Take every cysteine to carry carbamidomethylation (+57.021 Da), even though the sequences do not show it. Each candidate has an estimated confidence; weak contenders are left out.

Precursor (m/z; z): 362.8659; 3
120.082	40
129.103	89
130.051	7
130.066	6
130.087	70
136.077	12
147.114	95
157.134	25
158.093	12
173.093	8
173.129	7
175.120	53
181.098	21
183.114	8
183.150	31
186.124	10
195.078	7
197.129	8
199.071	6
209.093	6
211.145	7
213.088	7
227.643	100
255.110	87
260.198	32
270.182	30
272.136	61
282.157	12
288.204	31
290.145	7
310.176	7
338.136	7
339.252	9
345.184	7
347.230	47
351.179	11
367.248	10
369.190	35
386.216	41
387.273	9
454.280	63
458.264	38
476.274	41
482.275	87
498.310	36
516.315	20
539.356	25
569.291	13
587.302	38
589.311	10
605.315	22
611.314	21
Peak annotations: 129.103 [y1-H2O] | 130.087 [y1-NH3] | 147.114 [y1] | 183.150 [internal-PI-CO] | 211.145 [internal-PI] | 255.110 [b2-NH3] | 260.198 [y2] | 272.136 [b2] | 347.230 [y3] | 351.179 [b3-H2O] | 367.248 [internal-RPI] | 369.190 [b3] | 454.280 [a4] | 458.264 [y4-H2O] | 476.274 [y4] | 482.275 [b4] | 587.302 [y5-H2O] | 605.315 [y5] | 611.314 [b5]
Proposed sequence: DRPIEESLK, near certain
Elemental formula: C46H79N13O17
Monoisotopic mass: 1085.5717 Da
Mass error: +3.8 ppm
Intensity explained: 59%
Bonds covered: 7 of 8
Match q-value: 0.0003
Order not fixed by the main ion series: D1-R2

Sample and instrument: The sample analysed here came from Arabidopsis thaliana. The sample: strain: Col-0; genotype: wild type; material: seedlings (cotyledons); treatment: lincomycin; time: 6 days after sowing; extract: soluble protein fraction. Proteins were cut into peptides with trypsin. Instrument = Q Exactive.